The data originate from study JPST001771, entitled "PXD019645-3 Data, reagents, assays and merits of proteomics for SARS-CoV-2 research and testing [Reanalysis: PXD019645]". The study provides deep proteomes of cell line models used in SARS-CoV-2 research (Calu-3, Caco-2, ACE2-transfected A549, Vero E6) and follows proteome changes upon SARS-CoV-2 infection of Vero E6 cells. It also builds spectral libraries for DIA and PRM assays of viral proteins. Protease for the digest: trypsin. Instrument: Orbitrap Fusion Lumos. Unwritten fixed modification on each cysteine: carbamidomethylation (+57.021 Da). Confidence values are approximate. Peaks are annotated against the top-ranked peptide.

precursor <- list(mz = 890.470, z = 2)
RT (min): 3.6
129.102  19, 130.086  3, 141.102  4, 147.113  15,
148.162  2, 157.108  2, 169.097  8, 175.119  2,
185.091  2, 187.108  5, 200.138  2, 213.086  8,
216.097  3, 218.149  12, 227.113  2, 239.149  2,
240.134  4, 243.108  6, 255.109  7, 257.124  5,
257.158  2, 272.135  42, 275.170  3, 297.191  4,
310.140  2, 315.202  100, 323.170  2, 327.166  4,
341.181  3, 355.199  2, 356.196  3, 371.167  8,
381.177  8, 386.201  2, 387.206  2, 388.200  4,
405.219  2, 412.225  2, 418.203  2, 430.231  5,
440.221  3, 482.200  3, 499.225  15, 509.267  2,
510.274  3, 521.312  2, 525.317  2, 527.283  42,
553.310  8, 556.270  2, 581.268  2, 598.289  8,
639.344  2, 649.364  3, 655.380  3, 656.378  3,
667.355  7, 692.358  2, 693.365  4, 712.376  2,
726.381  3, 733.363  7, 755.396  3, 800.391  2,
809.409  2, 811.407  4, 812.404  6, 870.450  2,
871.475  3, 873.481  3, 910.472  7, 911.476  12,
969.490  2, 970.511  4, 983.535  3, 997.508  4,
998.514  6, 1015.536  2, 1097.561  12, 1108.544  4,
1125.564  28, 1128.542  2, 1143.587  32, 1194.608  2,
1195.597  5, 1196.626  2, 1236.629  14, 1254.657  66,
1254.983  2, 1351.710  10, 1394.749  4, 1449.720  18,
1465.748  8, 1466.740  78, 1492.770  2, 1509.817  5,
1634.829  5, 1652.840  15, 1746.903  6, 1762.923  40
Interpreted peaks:
147.113 → y1
218.149 → y2
315.202 → y3
430.231 → y4
527.283 → y5
655.380 → y6
272.135 → b2
440.221 → b4
553.310 → b5
667.355 → b6
811.407 → b8
910.472 → b9
997.508 → b10
1125.564 → b11
1465.748 → b14
733.363 → b14 2+
129.102 → y1-H2O
130.086 → y1-NH3
200.138 → y2-H2O
297.191 → y3-H2O
412.225 → y4-H2O
509.267 → y5-H2O
255.109 → b2-NH3
1108.544 → b11-NH3
1236.629 → b12-NH3
525.317 → a5
310.140 → int(PDP)
341.181 → int(KPD)
381.177 → int(PDPA)
386.201 → int(ALNS)
Possible identities:
* RDPALNSGVSQKPDPAK, probability 0.99
Modifications: none; Formula: C75H126N24O26; Explained intensity: 43%; Backbone bonds with an ion: 13 of 16; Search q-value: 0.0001; Measured neutral mass: 1778.925 Da; Order taken from the database: R1-D2, P3-A4, S7-G8